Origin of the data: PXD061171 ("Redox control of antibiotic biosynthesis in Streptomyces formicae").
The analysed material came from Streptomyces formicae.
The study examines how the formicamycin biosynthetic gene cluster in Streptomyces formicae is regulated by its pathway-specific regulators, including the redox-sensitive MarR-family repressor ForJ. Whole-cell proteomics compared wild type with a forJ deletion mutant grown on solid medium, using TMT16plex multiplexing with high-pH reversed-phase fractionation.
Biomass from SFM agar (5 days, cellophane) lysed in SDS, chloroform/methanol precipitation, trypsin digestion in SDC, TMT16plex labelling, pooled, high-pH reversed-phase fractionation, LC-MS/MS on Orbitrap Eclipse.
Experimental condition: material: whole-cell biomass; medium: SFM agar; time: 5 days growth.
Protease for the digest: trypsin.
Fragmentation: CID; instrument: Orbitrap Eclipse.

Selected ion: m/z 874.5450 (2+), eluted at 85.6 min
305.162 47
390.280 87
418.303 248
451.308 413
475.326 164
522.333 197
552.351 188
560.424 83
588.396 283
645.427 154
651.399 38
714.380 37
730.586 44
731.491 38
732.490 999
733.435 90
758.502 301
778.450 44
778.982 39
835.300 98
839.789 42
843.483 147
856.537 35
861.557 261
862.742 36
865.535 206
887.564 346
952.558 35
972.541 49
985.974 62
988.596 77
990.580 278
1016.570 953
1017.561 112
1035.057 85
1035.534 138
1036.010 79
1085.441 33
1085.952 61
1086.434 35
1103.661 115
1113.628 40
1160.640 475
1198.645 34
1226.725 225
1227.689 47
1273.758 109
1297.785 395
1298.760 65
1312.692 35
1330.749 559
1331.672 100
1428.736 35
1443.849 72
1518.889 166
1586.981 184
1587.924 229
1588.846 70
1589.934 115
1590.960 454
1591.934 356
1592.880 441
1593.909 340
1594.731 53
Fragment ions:
| m/z | ion |
|---|---|
| 451.308 | y1 +K[TMTpro] |
| 732.490 | y4 +PLA |
| 861.557 | y5 +E |
| 990.580 | y6 +E |
| 1103.661 | y7 +L |
| 552.351 | y7(2+) |
| 1160.640 | y8 +G |
| 1273.758 | y9 +L |
| 1330.749 | y10 +G |
| 418.303 | b1 +[TMTpro]-L |
| 475.326 | b2 +G |
| 588.396 | b3 +L |
| 645.427 | b4 +G |
| 758.502 | b5 +L |
| 887.564 | b6 +E |
| 1016.570 | b7 +E |
| 1113.628 | b8 +P |
| 1226.725 | b9 +L |
| 1297.785 | b10 +A |
| 972.541 | y6-H2O |
| 560.424 | a3 |
| 988.596 | a7 |
| 865.535 | parent-H2O(2+) |
| 1017.561 | b7 13C |
Putative peptide: [TMTpro]-LGLGLEEPLAK[TMTpro]
How sure: 80%
Next best: [TMTpro]-IGLGLEEPLAK[TMTpro] - 20%
The sequence fits with Ile and with Leu.
Precursor neutral mass: 1747.075 Da